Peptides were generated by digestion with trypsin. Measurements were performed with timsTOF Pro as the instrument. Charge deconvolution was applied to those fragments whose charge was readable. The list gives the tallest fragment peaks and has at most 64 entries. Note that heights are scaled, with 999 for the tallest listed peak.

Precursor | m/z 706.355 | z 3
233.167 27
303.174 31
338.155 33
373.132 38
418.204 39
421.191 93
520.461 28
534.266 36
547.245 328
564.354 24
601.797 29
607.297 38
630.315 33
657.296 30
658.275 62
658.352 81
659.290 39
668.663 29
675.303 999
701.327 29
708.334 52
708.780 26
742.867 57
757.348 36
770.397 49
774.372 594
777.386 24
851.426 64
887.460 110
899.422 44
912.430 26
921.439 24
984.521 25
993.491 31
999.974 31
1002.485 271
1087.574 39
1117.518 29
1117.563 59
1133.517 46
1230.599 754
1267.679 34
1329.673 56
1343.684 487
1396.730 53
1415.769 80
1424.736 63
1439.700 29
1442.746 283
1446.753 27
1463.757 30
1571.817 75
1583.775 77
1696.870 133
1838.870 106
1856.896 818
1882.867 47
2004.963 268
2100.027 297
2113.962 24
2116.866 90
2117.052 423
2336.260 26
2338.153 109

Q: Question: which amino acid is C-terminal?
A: That is arginine (R).

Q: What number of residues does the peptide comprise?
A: Its length is 16 residues.

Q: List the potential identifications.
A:
  IFC[+57.0215]LVHK[+86.0368]MDLVQEDQR (fairly confident)

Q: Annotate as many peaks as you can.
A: {"a2": 233.167, "y2": 303.174, "y5^2": 338.155, "int QED": 373.132, "y3": 418.204, "b3": 421.191, "b4": 534.266, "y4": 547.245, "b9-NH3^2": 607.297, "y5-H2O": 657.296, "y5-NH3": 658.275, "y15^3": 668.663, "y5": 675.303, "y11^2": 742.867, "y6-NH3": 757.348, "b6": 770.397, "y6": 774.372, "b12-NH3^2": 777.386, "y7": 887.460, "b14-NH3^2": 899.422, "b7": 984.521, "y15-H2O^2": 993.491, "y8": 1002.485, "y9": 1133.517, "b9": 1230.599, "b10": 1343.684, "b11-H2O": 1424.736, "b11": 1442.746, "y12": 1583.775, "y13": 1696.870, "y14-H2O": 1838.870, "y14": 1856.896, "precursor": 2117.052}